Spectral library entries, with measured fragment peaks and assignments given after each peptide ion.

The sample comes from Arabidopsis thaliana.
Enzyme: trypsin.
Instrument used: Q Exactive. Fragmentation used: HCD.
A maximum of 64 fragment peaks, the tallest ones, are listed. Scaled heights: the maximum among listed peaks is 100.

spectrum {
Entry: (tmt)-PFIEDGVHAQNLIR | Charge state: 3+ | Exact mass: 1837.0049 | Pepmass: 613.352
Ion m/z, abundance %, assignment
110.073, 100, imm H
120.082, 5, imm F
136.078, 5, 
158.095, 3, y1-NH3
175.122, 21, y1
181.112, 4, internal-HA-CO
188.163, 2, 
200.107, 2, internal-AQ
209.107, 8, internal-HA
226.725, 13, 
230.173, 23, whole tag
235.149, 2, 
245.081, 2, internal-ED
248.184, 6, 
271.180, 2, y2-NH3
288.207, 3, y2
294.160, 2, internal-GVH
314.150, 4, internal-AQN
331.130, 2, 
345.202, 3, 
376.282, 7, 
401.292, 2, y3
426.253, 13, y7^2+
426.754, 14, y7^2+ 13C
427.250, 7, y7^2+ 13C2
446.303, 5, a2
473.298, 4, 
474.298, 16, b2
501.290, 9, 
515.338, 7, y4
539.349, 4, 
543.342, 10, 
559.393, 3, a3
562.809, 3, b8^2+
563.312, 5, 
586.381, 6, 
587.385, 11, b3
600.402, 6, 
626.378, 3, y5-NH3
643.399, 13, y5
662.862, 3, 
697.407, 3, y6-NH3
698.412, 3, b4-H2O
701.454, 4, 
714.437, 35, y6
719.886, 4, 
737.413, 4, 
784.417, 5, 
802.431, 5, 
831.457, 15, b5
832.461, 15, b13^2+
851.500, 11, y7
852.502, 16, 
888.479, 21, b6
889.482, 25, 
930.528, 3, 
959.555, 8, a7
960.555, 10, 
961.572, 5, 
987.551, 9, b7
988.553, 16, 
1007.587, 3, y9
1058.592, 3, 
1252.673, 3, 
}
Estimated probability: 99%

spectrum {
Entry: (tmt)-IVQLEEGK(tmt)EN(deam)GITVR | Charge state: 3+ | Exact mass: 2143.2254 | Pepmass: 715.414
Ion m/z, abundance %, assignment
110.071, 17, 
120.080, 9, 
136.075, 30, 
158.092, 7, y1-NH3
173.128, 6, 
173.149, 6, 
175.118, 53, y1
182.081, 6, 
226.720, 51, 
230.169, 100, whole tag
248.180, 24, 
301.244, 6, 
315.258, 18, a1
329.239, 7, 
343.252, 30, b1
376.273, 19, 
400.276, 10, 
442.319, 17, b2
513.356, 20, 
545.339, 85, y5
556.402, 7, 
570.383, 17, b3
584.393, 45, 
586.411, 11, 
602.352, 17, y9^2+
630.337, 10, 
642.355, 7, y6-H2O
660.368, 15, y6
673.370, 8, internal-EEGK(tmt)
678.411, 9, b8^2+
682.897, 6, 
683.395, 7, 
687.450, 7, 
736.385, 10, 
743.433, 9, 
751.942, 9, 
759.397, 7, 
760.403, 23, 
788.427, 6, 
800.442, 41, b10^2+
801.459, 7, 
812.506, 7, b5
828.960, 11, b11^2+
829.468, 13, b11^2+ 13C
901.495, 16, y14^2+
905.472, 7, 
923.464, 18, 
941.544, 7, b6
985.564, 6, b14^2+
993.561, 8, 
994.050, 22, 
995.563, 28, 
1036.559, 6, 
1040.572, 13, 
1257.663, 7, 
1272.674, 10, 
1273.714, 7, 
1274.683, 8, 
1275.706, 11, 
1276.644, 7, 
1277.694, 7, 
1442.754, 6, 
1444.803, 6, 
1445.788, 6, 
}
Estimated probability: 98%

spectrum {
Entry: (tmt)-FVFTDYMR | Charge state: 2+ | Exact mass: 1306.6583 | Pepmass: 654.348
Ion m/z, abundance %, assignment
110.073, 28, 
112.089, 12, imm R-NH3
115.088, 6, 
116.073, 10, 
120.083, 56, imm F
136.078, 68, imm Y
156.080, 7, 
158.095, 20, y1-NH3
173.153, 5, 
174.073, 7, 
175.122, 81, y1
183.152, 6, 
186.157, 5, 
188.163, 9, 
219.117, 6, 
226.703, 17, 
226.735, 21, 
230.174, 100, whole tag
233.133, 11, 
247.148, 8, internal-VF
248.184, 21, 
267.120, 13, 
289.138, 16, y2-NH3
293.119, 5, 
306.166, 7, y2
349.249, 18, a1
364.156, 7, internal-FTD
376.282, 18, 
377.243, 37, b1
390.175, 5, 
402.226, 7, 
433.305, 8, 
448.322, 8, a2
452.201, 10, y3-NH3
469.230, 88, y3
469.312, 5, 
476.316, 32, b2
533.271, 9, 
567.233, 5, y4-NH3
586.396, 6, 
590.274, 6, 
623.388, 17, b3
647.311, 34, 
685.316, 7, y5
703.360, 5, 
710.376, 5, 
724.427, 7, b4
732.409, 8, 
760.402, 7, 
767.473, 5, 
817.441, 8, 
832.378, 14, y6
833.395, 6, y6 13C
839.463, 90, b5
931.453, 19, y7
974.535, 8, a6
1002.513, 20, b6
1078.518, 15, 
1099.547, 12, 
1100.537, 6, 
1133.544, 8, 
1135.539, 5, 
1149.569, 17, 
1150.559, 38, 
}
Estimated probability: 99%